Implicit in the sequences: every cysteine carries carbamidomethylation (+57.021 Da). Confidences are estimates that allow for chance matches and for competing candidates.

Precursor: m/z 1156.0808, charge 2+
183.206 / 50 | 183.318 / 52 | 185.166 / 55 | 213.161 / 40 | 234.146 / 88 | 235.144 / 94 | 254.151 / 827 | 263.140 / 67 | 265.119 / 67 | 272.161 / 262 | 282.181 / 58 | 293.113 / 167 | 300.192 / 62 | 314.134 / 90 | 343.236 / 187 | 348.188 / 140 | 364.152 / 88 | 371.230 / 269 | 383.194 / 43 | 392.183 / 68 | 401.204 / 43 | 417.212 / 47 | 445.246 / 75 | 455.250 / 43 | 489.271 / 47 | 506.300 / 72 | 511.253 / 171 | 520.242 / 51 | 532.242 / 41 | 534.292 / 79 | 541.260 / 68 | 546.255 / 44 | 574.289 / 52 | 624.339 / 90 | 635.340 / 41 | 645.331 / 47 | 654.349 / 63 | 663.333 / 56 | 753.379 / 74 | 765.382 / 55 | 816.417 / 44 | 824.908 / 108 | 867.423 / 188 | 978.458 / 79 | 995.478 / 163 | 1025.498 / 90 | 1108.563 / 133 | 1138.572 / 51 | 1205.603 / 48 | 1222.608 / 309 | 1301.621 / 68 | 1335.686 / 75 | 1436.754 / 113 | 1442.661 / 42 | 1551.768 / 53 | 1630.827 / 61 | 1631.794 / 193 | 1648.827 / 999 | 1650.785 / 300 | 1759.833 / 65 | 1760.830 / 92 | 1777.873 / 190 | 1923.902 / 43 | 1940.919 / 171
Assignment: ASLVYEPDTINLQNELYNSK
Probability correct: 0.99
Mods: none; Chemical formula: C102H159N25O36; Calculated monoisotopic mass: 2310.1380 Da; Precursor error: +3.9 ppm; Intensity explained: 83%; Backbone bonds with an ion: 16 of 19; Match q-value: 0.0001; Residues whose order the peaks leave open: A1-L3, S19-K20
Fragment matches:
* 1648.827 = y_14
* 254.151 = b_3-H2O
* 1222.608 = y_10
* 371.230 = b_4
* 272.161 = b_3
* 1631.794 = y_14-NH3
* 1777.873 = y_15
* 867.423 = y_7
* 343.236 = a_4
* 1940.919 = y_16
* 511.253 = y_4
* 293.113 = int(YE)
* 995.478 = y_8
* 348.188 = y_3
* 1108.563 = y_9
* 1436.754 = y_12
* 824.908 = y_14(2+)
* 235.144 = int(VY-CO)
* 1760.830 = y_15-NH3
* 314.134 = int(PDT)
* 624.339 = y_5
* 234.146 = y_2
* 978.458 = y_8-NH3
* 534.292 = b_5
* 1335.686 = y_11
* 753.379 = y_6
* 506.300 = a_5
* 392.183 = int(VYE)
* 541.260 = int(PDTIN)
* 263.140 = int(VY)
* 265.119 = int(YE-CO)
* 1759.833 = y_15-H2O
* 654.349 = int(PDTINL)
* 300.192 = int(SLV)
* 1630.827 = y_14-H2O
* 282.181 = int(SLV-H2O)
* 663.333 = b_6
* 185.166 = int(LV-CO)
* 1551.768 = y_13
* 520.242 = int(NELY)
* 645.331 = b_6-H2O
* 1923.902 = y_16-NH3
* 635.340 = a_6
* 213.161 = int(LV)

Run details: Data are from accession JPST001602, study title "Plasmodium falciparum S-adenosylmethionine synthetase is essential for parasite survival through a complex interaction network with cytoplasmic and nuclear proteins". Sample conditions: organism: Plasmodium falciparum; strain: NF54; extract: streptavidin pull-down of biotinylated proteins; method: nanoLC-MS/MS Orbitrap Exploris 480 DDA positive mode. Peptides were produced with trypsin as the protease. For these spectra the fragmentation method was HCD.